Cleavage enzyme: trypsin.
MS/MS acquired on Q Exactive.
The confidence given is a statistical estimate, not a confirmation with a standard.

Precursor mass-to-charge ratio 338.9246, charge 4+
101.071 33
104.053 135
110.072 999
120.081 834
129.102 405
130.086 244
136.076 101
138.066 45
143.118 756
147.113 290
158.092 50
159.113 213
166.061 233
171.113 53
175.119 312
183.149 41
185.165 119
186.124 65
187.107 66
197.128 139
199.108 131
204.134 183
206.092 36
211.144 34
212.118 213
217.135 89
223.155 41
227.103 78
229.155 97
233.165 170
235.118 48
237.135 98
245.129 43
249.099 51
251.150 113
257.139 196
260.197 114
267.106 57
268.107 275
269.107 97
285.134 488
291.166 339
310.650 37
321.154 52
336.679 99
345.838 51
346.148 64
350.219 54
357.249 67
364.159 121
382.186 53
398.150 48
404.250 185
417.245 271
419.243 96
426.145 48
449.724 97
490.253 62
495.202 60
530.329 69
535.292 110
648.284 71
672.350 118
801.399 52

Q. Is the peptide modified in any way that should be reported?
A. No, there is none to report.

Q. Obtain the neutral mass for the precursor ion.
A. Computed: 1351.669 Da. Method: (m/z − 1.00728) × 4.

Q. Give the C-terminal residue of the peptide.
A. K, lysine.

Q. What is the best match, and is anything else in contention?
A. GLFHPEHMISGK
Confidence: almost certain

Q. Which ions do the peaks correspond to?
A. 147.113 is y1, 204.134 is y2, 291.166 is y3, 404.250 is y4, 535.292 is y5, 672.350 is y6, 336.679 is y6²⁺, 801.399 is y7, 449.724 is y8²⁺, 345.838 is y9³⁺, 171.113 is b2, 129.102 is y1-H2O, 130.086 is y1-NH3, 186.124 is y2-H2O, 187.107 is y2-NH3, 143.118 is a2, 199.108 is PE-CO internal, 227.103 is PE internal, 235.118 is HP internal, 257.139 is FH-CO internal, 269.107 is HM internal, 285.134 is FH internal, 364.159 is HPE internal, 382.186 is FHP internal, 398.150 is EHM internal, 495.202 is PEHM internal, 104.053 is immonium M, 110.072 is immonium H, 120.081 is immonium F

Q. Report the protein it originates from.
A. Tubulin alpha-B chain (tba-2, P38669), residues 85 to 96.